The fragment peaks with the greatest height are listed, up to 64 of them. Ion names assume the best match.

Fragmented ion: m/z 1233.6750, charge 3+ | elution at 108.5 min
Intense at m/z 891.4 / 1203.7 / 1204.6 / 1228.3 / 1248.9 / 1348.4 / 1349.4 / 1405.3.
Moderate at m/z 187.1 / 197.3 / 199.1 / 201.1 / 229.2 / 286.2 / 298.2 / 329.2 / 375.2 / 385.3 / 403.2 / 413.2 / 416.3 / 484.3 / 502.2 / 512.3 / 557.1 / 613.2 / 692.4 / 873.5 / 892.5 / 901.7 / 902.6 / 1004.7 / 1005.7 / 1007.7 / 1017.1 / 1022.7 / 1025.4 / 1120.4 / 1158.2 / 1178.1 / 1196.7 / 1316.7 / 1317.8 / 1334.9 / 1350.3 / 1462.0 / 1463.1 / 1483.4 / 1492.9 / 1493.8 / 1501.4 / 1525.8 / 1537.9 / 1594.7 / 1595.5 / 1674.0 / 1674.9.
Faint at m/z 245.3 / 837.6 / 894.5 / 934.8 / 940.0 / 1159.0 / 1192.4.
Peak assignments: 329.2 y3, 692.4 y6, 1007.7 y9, 1203.7 y11, 1316.7 y12, 1674.0 y15, 837.6 y15²⁺, 901.7 y16²⁺, 1348.4 y24²⁺, 1405.3 y25²⁺, 1594.7 y28²⁺, 413.2 b4, 512.3 b5, 891.4 b8, 1192.4 b21²⁺, 1248.9 b22²⁺, 873.5 b8-H2O, 1537.9 b14-NH3, 199.1 a2, 385.3 a4, 1004.7 b9 or b18-H2O²⁺, 892.5 b8 iso1, 1204.6 y11 iso1, 1317.8 y12 iso1, 1674.9 y15 iso1
Best match: LLDAVDTYIPVPTRDLDKPFLLPVESVYSIPGR
P(correct): 90%
Other candidates: -
Formula: C172H272N40O50 | Monoisotopic mass: 3697.9971 Da | Error: +1.6 ppm | Bond coverage: 11 of 32 | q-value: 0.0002 | Source protein: Elongation factor Tu, mitochondrial (Tufm, Q8BFR5) | Protein positions: 239-271 | Protein's organism: Mus musculus

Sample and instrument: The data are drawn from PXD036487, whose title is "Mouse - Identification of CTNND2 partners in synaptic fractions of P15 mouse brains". Organism of origin: Mus musculus. Brain subcellular fractionation gave CHAPS-solubilised synaptic membranes; co-IP used anti-CTNND2 or IgG cross-linked to protein G magnetic beads; on-bead trypsin/LysC digestion; C18 StageTip desalting; LC-MS/MS on an Orbitrap Fusion. Experimental condition: strain: Swiss; material: brain synaptic membrane fraction; time: postnatal day 15. Proteolysis: trypsin. Spectra were acquired by HCD fragmentation; the instrument was Orbitrap Fusion. The fragment scans are low resolution (about ±0.5 m/z).